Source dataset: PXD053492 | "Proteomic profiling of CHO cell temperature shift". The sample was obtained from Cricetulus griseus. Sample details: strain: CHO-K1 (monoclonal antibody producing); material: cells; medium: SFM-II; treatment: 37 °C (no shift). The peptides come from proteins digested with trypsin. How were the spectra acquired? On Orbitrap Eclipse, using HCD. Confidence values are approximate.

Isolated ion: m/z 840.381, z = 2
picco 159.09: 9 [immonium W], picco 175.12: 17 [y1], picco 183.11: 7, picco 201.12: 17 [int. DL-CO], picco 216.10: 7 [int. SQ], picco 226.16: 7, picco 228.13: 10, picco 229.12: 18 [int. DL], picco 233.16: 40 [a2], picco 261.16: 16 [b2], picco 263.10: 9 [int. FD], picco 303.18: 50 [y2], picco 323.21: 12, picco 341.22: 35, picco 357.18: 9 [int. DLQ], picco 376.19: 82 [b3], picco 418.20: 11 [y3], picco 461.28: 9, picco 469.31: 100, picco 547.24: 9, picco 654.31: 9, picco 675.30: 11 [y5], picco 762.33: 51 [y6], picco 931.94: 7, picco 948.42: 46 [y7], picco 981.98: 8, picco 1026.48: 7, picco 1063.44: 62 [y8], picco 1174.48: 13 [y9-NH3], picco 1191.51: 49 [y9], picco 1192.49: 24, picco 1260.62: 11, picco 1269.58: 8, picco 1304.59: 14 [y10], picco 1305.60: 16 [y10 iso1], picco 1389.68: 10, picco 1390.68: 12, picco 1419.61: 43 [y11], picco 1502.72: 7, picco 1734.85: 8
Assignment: IFDLQDWSQEDQR (0.99)
Intensity explained: 66%; Bond coverage: 10 of 12; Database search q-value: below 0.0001; Precursor neutral mass: 1678.747 Da